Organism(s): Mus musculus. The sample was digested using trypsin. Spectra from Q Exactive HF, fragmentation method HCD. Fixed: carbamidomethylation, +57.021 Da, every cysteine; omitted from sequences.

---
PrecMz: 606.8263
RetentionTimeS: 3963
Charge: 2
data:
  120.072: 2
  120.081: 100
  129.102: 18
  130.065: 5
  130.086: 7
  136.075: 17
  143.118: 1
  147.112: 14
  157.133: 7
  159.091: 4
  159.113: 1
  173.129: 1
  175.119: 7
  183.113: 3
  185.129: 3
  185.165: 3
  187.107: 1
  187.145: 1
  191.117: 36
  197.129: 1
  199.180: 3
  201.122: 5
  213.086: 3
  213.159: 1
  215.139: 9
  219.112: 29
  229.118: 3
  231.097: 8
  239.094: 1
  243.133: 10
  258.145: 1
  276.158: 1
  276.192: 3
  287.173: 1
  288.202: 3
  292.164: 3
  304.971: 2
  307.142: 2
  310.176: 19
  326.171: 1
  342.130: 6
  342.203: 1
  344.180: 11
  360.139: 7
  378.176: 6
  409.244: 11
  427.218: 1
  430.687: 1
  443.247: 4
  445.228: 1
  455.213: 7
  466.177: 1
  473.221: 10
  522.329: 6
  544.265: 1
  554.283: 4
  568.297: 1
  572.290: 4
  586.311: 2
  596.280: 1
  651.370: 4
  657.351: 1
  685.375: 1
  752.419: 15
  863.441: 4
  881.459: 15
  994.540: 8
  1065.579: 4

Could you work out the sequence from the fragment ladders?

Given a precursor m/z of 606.8263 and a charge of 2+, the neutral mass equals 1211.638 Da.

y ladder, starting at 19.018 for water plus a proton, read from the C-terminus:
y1 147.112: +128.094 = K
y2 310.176: +163.064 = Y
y3 409.244: +99.068 = V
y4 522.329: +113.085 = L/I
y5 651.370: +129.041 = E
y6 752.419: +101.049 = T
y7 881.459: +129.040 = E
y8 994.540: +113.081 = L/I
y9 1065.579: +71.039 = A
Last y ion to whole peptide (MH+): 147.07 = F

Peptide: FAIETELVYK | calculated mass: 1211.644 Da. The ladders do not distinguish L from I.

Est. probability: 99%
Assignments: 120.081: imm. F | 129.102: y1-H2O | 130.086: y1-NH3 | 136.075: imm. Y | 147.112: y1 | 157.133: internal AI-CO | 185.129: internal AI | 185.165: internal LV-CO | 191.117: a2 | 213.086: internal ET-H2O | 213.159: internal LV | 215.139: internal IE-CO | 219.112: b2 | 231.097: internal ET | 243.133: internal IE | 292.164: y2-H2O | 310.176: y2 | 326.171: internal IET-H2O | 342.130: internal ETE-H2O | 342.203: internal ELV | 344.180: internal IET | 360.139: internal ETE | 409.244: y3 | 443.247: internal TELV | 473.221: internal IETE | 522.329: y4 | 651.370: y5 | 752.419: y6 | 863.441: y7-H2O | 881.459: y7 | 994.540: y8 | 1065.579: y9